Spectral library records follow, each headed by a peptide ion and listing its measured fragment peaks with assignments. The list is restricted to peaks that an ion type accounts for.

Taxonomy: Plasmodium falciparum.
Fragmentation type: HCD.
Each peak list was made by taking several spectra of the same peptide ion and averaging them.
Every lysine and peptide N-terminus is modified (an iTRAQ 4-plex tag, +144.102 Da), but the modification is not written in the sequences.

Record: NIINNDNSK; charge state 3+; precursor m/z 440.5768
145.109	309	tag ion
259.153	806	b1
291.216	744	y1
344.244	213	a2
372.238	999	b2
378.248	521	y2
475.265	169	y3-17
485.324	225	b3
492.292	311	y3
599.369	180	b4
Est. probability: 99%